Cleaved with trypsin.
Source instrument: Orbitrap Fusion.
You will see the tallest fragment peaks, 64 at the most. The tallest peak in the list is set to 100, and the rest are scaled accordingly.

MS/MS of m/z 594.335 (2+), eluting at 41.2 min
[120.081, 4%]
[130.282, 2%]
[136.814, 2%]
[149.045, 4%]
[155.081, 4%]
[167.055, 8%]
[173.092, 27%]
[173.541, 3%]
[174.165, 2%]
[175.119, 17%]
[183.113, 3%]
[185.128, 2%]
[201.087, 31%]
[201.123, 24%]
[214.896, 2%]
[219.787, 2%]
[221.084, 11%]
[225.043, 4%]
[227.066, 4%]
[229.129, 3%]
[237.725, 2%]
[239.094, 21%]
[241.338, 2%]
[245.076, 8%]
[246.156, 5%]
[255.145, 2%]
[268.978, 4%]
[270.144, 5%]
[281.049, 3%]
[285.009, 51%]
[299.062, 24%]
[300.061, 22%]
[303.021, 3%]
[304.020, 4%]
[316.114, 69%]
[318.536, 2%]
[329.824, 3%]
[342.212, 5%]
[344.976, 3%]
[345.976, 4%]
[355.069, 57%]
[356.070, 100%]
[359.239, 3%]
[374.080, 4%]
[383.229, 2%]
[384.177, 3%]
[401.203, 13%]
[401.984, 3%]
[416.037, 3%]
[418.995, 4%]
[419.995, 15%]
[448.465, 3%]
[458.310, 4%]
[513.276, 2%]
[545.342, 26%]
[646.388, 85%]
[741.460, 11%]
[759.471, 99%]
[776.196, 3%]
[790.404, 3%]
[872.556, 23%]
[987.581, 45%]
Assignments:
175.119,y1
246.156,y2
359.239,y3
458.310,y4
545.342,y5
646.388,y6
759.471,y7
872.556,y8
987.581,y9
201.087,b2
316.114,b3
229.129,y2-NH3
342.212,y3-NH3
741.460,y7-H2O
173.092,a2
185.128,int LA
227.066,int ED-H2O
245.076,int ED
First choice: AEDILTSVLAR 0.99
PTMs: none
Chemical formula: C51H90N14O18
Calculated monoisotopic mass: 1186.6558 Da
Cleavages seen: 9 of 10
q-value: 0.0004
Measured neutral mass: 1186.655 Da
Order not fixed by the main ion series: A1-E2